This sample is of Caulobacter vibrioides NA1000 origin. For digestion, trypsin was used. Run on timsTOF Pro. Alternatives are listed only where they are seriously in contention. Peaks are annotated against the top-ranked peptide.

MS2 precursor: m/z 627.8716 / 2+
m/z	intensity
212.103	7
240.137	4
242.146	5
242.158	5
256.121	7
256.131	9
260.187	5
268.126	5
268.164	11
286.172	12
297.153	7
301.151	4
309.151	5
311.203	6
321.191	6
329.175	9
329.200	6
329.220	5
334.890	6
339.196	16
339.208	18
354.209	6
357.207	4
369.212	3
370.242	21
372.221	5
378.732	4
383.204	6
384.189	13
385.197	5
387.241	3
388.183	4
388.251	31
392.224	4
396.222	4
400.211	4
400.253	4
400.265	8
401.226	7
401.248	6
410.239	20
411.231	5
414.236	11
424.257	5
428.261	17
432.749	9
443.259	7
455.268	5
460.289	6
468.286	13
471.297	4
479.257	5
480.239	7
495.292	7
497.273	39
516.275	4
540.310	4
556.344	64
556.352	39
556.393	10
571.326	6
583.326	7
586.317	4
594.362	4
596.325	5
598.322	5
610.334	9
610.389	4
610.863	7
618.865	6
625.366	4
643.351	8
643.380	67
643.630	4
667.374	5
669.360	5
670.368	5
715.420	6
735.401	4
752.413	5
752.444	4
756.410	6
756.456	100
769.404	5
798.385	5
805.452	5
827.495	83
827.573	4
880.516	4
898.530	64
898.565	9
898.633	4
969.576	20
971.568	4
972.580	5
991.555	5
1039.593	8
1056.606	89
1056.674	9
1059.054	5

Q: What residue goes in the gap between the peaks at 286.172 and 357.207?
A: The observed gap, 71.035, agrees with the residue mass of alanine (A), 71.037.

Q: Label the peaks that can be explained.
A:
388.251,y3
556.344,y5
643.380,y6
756.456,y7
378.732,y7 2+
827.495,y8
898.530,y9
969.576,y10
1056.606,y11
286.172,b3
357.207,b4
370.242,y3-H2O
625.366,y6-H2O
880.516,y9-H2O
1039.593,y11-NH3
268.164,b3-H2O
339.208,b4-H2O
410.239,b5-H2O
594.362,b7-H2O
618.865,precursor-H2O 2+
297.153,int. PAQ
301.151,int. SAAA
369.212,int. ALSP
384.189,int. SPAQ

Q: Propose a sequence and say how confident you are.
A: VVSAAALSPAQLK
Conf.: 99%